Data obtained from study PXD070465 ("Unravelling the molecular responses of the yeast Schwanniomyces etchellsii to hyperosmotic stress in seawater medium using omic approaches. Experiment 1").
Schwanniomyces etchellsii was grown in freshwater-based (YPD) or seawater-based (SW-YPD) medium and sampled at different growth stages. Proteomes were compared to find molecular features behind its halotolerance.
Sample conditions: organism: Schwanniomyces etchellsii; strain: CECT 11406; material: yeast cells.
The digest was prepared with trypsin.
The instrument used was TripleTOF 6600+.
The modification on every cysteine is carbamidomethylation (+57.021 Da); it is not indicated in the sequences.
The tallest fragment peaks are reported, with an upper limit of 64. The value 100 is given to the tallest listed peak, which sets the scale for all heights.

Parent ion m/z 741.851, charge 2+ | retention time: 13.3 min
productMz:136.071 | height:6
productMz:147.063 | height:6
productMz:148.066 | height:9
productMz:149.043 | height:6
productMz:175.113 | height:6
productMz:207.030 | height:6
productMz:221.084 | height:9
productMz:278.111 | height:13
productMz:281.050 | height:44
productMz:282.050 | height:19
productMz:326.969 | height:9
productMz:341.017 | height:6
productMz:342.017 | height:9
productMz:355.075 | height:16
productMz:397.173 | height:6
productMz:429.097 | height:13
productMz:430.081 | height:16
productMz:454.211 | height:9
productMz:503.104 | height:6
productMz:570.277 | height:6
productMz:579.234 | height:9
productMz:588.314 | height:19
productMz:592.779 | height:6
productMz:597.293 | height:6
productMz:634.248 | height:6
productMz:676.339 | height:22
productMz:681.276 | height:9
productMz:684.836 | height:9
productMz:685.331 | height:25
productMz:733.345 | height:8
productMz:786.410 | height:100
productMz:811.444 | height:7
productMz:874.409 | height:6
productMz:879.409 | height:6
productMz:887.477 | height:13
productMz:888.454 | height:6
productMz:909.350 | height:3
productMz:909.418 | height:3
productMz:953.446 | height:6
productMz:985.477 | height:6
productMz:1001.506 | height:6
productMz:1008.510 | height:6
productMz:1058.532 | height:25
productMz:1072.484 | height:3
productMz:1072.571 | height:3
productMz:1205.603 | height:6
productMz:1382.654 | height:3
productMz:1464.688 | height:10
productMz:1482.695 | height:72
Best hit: YGGFGNTPTPAASSR
Estimated confidence: 90%
Next best: nothing close
PTMs: none | Molecular formula: C64H95N19O22 | Calculated monoisotopic mass: 1481.6899 Da | Backbone bonds with an ion: 6 of 14
Annotation: y8 = 786.410, y11 = 1058.532, y6 = 588.314, b3 = 278.111, y9 = 887.477, b6-NH3 = 579.234, precursor-NH3 2+ = 733.345, y10 = 1001.506, y12 = 1205.603